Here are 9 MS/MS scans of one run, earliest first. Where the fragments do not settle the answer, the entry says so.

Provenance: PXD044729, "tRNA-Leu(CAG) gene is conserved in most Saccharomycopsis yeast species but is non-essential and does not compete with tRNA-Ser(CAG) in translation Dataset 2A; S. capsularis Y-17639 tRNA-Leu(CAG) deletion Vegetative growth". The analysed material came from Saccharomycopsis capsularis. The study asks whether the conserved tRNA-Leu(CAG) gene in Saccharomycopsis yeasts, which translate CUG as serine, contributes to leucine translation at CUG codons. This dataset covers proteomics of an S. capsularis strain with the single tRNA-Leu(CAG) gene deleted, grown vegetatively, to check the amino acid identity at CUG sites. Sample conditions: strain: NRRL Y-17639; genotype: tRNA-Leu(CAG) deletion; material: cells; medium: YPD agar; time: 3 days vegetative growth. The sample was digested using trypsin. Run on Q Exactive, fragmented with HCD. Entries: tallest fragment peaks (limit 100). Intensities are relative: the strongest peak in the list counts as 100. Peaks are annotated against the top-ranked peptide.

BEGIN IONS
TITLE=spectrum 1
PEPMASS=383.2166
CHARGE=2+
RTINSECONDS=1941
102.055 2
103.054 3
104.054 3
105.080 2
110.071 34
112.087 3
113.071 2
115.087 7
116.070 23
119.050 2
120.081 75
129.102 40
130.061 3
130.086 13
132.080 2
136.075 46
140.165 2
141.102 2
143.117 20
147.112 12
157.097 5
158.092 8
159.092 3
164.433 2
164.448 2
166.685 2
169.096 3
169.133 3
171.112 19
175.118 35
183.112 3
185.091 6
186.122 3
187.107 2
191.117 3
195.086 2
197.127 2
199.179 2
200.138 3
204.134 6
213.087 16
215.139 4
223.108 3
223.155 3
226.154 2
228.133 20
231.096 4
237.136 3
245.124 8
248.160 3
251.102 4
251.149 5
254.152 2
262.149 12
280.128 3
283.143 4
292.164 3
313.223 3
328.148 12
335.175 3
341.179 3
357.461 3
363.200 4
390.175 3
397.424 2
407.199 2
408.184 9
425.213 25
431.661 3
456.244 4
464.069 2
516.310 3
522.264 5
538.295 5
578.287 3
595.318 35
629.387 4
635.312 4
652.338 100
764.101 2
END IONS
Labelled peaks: 175.118 y1; 262.149 y2; 425.213 y3; 538.295 y4; 595.318 y5; 652.338 y6; 171.112 b2; 228.133 b3; 158.092 y1-NH3; 245.124 y2-NH3; 407.199 y3-H2O; 408.184 y3-NH3; 578.287 y5-NH3; 635.312 y6-NH3; 143.117 a2; 200.138 a3; 223.108 internal-YS-CO; 251.102 internal-YS; 112.087 imm R-NH3; 136.075 imm Y
Putative IDs:
#1 IGGIYSR, probability 99%
Mass error: +0.7 ppm | From protein: ATP-binding cassette permease (DASC09_030310, A0AAV5QM49)

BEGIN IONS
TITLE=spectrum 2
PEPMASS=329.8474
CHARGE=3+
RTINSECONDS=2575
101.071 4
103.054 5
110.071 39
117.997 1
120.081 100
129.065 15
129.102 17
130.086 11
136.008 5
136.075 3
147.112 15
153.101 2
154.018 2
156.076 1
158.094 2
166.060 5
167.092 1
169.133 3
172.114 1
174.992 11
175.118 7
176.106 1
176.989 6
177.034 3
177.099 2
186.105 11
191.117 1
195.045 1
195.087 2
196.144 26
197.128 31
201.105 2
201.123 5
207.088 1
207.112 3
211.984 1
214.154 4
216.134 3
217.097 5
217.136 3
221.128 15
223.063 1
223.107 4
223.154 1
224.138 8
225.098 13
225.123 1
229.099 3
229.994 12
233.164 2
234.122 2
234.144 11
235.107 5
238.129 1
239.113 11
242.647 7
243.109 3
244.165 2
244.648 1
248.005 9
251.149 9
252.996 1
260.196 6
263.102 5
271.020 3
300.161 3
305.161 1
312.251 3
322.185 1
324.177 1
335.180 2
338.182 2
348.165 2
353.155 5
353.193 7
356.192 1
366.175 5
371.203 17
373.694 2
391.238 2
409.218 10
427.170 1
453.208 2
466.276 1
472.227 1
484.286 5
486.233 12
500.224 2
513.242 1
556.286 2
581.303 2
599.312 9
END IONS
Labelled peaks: 147.112 y1; 371.203 y3; 186.105 y3(2+); 484.286 y4; 242.647 y4(2+); 599.312 y5; 300.161 y5(2+); 373.694 y6(2+); 129.102 y1-H2O; 130.086 y1-NH3; 201.123 y2-NH3; 353.193 y3-H2O; 466.276 y4-H2O; 581.303 y5-H2O; 224.138 b2-H2O; 225.123 b2-NH3; 486.233 b4-H2O; 101.071 a1; 214.154 a2; 225.098 internal-H[Oxidation]A; 235.107 internal-FD-CO; 263.102 internal-FD; 338.182 internal-IH[Oxidation]A; 453.208 internal-DIH[Oxidation]A; 110.071 imm H; 120.081 imm F
Putative IDs:
#1 QIFDIH[Oxidation]AK, probability 40%

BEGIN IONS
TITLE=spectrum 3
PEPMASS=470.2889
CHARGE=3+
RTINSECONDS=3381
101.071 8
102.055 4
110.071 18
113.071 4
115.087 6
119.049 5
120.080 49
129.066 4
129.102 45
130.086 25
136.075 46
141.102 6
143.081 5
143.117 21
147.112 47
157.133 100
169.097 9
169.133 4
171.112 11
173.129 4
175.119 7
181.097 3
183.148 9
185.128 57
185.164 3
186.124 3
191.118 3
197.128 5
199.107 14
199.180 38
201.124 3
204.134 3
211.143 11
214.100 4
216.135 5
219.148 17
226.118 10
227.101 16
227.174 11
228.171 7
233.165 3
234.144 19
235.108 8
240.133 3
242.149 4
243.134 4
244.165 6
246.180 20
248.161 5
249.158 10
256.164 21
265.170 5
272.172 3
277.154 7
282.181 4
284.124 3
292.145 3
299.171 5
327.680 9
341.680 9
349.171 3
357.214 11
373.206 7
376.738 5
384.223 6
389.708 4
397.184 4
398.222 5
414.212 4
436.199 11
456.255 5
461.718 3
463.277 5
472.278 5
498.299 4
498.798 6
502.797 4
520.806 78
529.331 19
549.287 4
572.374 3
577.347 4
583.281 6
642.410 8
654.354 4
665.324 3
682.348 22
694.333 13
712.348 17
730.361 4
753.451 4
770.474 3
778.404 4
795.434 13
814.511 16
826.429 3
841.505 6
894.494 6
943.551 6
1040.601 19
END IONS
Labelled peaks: 147.112 y1; 246.180 y2; 572.374 y5; 814.511 y7; 943.551 y8; 472.278 y8(2+); 1040.601 y9; 520.806 y9(2+); 577.347 y10(2+); 185.128 b2; 256.164 b3; 129.102 y1-H2O; 130.086 y1-NH3; 463.277 y8-H2O(2+); 157.133 a2; 228.171 a3; 282.181 internal-AIP; 284.124 internal-PEG; 456.255 internal-GK[Carbamidomethyl]NV; 583.281 internal-PEGK[Carbamidomethyl]N; 682.348 internal-PEGK[Carbamidomethyl]NV; 102.055 imm E
Putative IDs:
#1 LAAIPEGK[Carbamidomethyl]NVIVK, probability 75%

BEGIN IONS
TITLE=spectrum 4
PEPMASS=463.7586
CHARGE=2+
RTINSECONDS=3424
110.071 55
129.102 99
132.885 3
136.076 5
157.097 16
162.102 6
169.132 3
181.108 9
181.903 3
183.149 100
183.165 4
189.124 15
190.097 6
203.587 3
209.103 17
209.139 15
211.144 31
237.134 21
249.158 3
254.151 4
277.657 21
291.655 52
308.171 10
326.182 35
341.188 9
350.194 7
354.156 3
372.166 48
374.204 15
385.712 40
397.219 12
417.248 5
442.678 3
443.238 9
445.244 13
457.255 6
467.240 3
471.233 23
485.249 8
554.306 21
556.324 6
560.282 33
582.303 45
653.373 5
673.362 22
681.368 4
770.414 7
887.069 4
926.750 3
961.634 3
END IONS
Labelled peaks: 189.124 y2; 326.182 y3; 397.219 y4; 560.282 y5; 673.362 y6; 770.414 y7; 385.712 y7(2+); 157.097 b2; 254.151 b3; 308.171 y3-H2O; 129.102 a2; 372.166 internal-YAH; 374.204 internal-PLY; 445.244 internal-PLYA; 471.233 internal-YAHV; 485.249 internal-LYAH; 582.303 internal-PLYAH; 681.368 internal-PLYAHV; 110.071 imm H; 136.076 imm Y
Putative IDs:
#1 GVPLYAHVA, probability 99%
Mass error: +0.5 ppm | From protein: phosphopyruvate hydratase (DASC09_020680, A0AAV5QIS0)

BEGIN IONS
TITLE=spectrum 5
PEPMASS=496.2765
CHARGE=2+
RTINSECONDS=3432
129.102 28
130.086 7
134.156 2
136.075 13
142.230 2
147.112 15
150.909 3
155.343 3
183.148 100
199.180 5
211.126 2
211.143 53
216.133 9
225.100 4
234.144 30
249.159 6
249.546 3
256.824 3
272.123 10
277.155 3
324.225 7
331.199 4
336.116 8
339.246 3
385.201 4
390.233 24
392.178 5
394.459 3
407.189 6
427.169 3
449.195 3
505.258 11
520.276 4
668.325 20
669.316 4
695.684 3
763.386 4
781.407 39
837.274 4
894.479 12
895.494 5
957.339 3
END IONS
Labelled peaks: 147.112 y1; 234.144 y2; 390.233 y4; 505.258 y5; 668.325 y6; 781.407 y7; 211.143 b2; 324.225 b3; 129.102 y1-H2O; 130.086 y1-NH3; 216.133 y2-H2O; 183.148 a2; 249.159 internal-LY-CO; 272.123 internal-DGV; 277.155 internal-LY; 336.116 internal-YDG; 392.178 internal-LYD; 136.075 imm Y
Putative IDs:
#1 PLLYDGVSK, probability 99%
Mass error: -0.2 ppm | From protein: Cytochrome b-c1 complex subunit 2, mitochondrial (DASC09_023420, A0AAV5QKC1)

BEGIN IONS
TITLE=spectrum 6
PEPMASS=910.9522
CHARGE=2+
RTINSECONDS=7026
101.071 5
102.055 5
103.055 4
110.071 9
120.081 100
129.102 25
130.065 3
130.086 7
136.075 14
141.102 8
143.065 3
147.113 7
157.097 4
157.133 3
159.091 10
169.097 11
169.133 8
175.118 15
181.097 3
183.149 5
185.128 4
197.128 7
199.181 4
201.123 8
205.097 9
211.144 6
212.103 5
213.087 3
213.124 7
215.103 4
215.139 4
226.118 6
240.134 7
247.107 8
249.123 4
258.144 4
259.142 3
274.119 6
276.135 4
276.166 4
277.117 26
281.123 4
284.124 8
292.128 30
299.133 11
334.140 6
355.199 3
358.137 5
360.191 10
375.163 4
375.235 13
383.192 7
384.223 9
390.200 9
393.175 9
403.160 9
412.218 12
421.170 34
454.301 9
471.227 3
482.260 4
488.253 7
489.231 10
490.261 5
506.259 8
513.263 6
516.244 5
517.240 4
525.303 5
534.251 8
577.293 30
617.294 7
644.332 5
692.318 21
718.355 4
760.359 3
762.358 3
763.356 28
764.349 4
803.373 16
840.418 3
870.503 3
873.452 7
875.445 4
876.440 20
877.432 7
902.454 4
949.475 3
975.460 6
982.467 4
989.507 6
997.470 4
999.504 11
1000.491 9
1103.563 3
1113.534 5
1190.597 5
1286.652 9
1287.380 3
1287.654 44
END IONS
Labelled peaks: 175.118 y1; 276.166 y2; 375.235 y3; 490.261 y4; 577.293 y5; 692.318 y6; 1190.597 y11; 1287.654 y12; 644.332 y12(2+); 292.128 b3; 421.170 b4; 534.251 b5; 259.142 y2-NH3; 274.119 b3-H2O; 403.160 b4-H2O; 516.244 b5-H2O; 393.175 a4; 506.259 a5; 334.140 internal-GFE; 390.200 internal-FEL; 102.055 imm E; 120.081 imm F
Putative IDs:
#1 SGFELPANIISN[Deamidated]SDVTR, probability 90%
#2 SGFELPAN[Deamidated]IISNSDVTR, probability 5%
The site of the modification is ambiguous.
Mass error: -2.9 ppm | From protein: L2 (DASC09_023710, A0AAV5QK44)

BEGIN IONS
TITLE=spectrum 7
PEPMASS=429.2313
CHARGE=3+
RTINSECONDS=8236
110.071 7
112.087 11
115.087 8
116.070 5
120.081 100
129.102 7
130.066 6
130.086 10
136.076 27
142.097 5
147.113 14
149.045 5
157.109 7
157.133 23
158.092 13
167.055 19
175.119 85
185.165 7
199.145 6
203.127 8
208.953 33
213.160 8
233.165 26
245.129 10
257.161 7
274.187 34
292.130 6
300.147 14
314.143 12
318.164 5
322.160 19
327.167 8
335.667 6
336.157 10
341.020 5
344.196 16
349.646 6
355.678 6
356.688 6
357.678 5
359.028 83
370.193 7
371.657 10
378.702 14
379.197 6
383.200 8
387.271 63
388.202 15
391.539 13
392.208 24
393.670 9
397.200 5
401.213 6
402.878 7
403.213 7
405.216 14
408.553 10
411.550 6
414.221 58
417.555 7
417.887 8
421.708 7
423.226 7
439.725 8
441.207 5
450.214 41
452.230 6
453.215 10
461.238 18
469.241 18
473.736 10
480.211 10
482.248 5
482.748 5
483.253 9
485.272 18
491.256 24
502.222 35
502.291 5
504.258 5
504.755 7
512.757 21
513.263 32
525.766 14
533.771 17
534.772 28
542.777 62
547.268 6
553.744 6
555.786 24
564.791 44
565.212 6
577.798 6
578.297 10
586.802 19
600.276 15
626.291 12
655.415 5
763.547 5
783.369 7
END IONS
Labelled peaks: 175.119 y1; 274.187 y2; 387.271 y3; 327.167 y5(2+); 513.263 y9(2+); 586.802 y10(2+); 391.539 y10(3+); 157.109 y1-H2O; 158.092 y1-NH3; 257.161 y2-NH3; 318.164 y5-H2O(2+); 504.258 y9-H2O(2+); 504.755 y9-NH3(2+); 577.798 y10-H2O(2+); 233.165 a2; 423.226 precursor-H2O(3+); 112.087 imm R-NH3; 120.081 imm F
Putative IDs:
#1 LFGITTLDLVR with a calcium ion in place of two protons (+37.947 Da); the site is not settled, probability 90%
From protein: Malate dehydrogenase (DASC09_022370, A0AAV5QK26)

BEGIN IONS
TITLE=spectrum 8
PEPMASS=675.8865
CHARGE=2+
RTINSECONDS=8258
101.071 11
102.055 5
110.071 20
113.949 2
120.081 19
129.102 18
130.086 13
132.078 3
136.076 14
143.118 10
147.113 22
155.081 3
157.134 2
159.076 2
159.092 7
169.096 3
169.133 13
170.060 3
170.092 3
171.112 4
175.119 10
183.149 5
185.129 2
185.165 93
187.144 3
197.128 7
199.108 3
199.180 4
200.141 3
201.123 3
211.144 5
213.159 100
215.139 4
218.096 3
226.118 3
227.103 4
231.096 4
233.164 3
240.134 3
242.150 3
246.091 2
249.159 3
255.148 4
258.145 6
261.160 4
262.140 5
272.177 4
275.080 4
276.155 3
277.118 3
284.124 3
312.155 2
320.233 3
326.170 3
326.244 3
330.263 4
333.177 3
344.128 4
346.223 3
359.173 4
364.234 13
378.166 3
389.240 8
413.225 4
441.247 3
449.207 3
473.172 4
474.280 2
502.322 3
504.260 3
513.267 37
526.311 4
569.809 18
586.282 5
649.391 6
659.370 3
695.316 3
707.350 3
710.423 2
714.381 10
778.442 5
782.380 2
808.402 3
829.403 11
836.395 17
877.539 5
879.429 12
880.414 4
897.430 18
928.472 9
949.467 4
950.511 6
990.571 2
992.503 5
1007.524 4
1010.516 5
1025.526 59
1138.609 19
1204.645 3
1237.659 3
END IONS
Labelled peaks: 147.113 y1; 284.124 y2; 714.381 y6; 829.403 y7; 928.472 y8; 1025.526 y9; 513.267 y9(2+); 1138.609 y10; 569.809 y10(2+); 213.159 b2; 326.244 b3; 129.102 y1-H2O; 130.086 y1-NH3; 1007.524 y9-H2O; 504.260 y9-H2O(2+); 185.165 a2; 157.134 internal-IA-CO; 169.133 internal-PV-CO; 183.149 internal-LP-CO; 185.129 internal-IA; 197.128 internal-PV; 211.144 internal-LP; 312.155 internal-PVD; 120.081 imm F
Putative IDs:
#1 IVLPVDFVIADK with a sodium ion in place of a proton (+21.982 Da); the site is not settled, probability 90%
From protein: Phosphoglycerate kinase (DASC09_031200, A0AAV5QN90)

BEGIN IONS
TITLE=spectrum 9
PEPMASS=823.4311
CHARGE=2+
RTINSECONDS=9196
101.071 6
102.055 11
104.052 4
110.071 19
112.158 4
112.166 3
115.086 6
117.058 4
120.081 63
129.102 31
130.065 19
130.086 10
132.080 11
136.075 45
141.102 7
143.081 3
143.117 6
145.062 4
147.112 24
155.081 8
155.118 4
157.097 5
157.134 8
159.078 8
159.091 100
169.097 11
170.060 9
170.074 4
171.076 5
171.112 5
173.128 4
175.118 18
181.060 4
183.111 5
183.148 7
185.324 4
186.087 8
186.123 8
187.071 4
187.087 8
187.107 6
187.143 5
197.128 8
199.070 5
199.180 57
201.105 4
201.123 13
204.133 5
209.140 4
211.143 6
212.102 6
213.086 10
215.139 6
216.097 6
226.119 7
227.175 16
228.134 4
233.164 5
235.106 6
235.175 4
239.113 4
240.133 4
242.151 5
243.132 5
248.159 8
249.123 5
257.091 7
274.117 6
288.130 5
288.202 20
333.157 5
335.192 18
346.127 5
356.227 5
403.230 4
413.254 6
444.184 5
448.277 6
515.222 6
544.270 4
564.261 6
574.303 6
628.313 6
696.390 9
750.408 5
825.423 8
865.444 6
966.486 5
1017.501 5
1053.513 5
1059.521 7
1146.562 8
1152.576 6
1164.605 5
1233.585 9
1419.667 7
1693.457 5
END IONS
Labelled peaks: 147.112 y1; 248.159 y2; 335.192 y3; 448.277 y4; 696.390 y6; 825.423 y7; 1059.521 y9; 227.175 b2; 413.254 b3; 129.102 y1-H2O; 130.086 y1-NH3; 199.180 a2; 102.055 imm E; 120.081 imm F; 159.091 imm W
Putative IDs:
#1 LIWATSFETFLSTK at M+2, probability 90%
From protein: 2-oxoglutarate dehydrogenase, mitochondrial (DASC09_060480, A0AAV5QVJ2)